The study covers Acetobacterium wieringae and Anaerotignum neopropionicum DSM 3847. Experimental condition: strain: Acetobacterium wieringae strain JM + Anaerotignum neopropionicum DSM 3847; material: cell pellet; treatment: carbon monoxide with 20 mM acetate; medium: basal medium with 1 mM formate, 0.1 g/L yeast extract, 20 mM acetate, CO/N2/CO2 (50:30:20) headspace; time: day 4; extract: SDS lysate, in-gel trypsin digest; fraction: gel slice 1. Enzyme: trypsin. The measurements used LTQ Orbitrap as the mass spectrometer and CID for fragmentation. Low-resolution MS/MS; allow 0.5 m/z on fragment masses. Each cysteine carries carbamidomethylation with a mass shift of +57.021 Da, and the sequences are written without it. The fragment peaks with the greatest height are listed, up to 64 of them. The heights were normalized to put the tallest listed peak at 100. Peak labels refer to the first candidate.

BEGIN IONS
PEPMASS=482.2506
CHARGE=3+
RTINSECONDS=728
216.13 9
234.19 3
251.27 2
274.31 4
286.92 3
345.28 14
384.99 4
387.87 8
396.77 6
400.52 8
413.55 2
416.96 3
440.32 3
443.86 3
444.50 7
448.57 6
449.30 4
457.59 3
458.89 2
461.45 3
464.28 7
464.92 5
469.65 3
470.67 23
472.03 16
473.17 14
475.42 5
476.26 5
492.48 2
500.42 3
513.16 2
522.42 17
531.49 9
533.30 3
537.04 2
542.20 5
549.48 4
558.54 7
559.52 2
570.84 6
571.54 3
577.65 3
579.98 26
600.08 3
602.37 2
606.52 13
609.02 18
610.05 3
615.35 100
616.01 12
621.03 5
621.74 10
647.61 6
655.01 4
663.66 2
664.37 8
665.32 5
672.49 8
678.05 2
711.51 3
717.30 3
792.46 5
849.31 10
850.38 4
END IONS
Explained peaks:
| m/z | ion |
|---|---|
| 274.31 | y2 |
| 345.28 | y3 |
| 444.50 | y4 |
| 531.49 | y5 |
| 602.37 | y6 |
| 472.03 | y9^2+ |
| 522.42 | y10^2+ |
| 579.98 | y11^2+ |
| 615.35 | y12^2+ |
| 672.49 | y13^2+ |
| 216.13 | b2 |
| 606.52 | y12-H2O^2+ |
First choice: TNADTPKDASVAVR
Confidence: almost certain
Mods: none | Formula: C59H101N19O23 | Explained intensity: 46% | Neutral mass: 1443.730 Da | Order taken from the database: P6-D8, V13-R14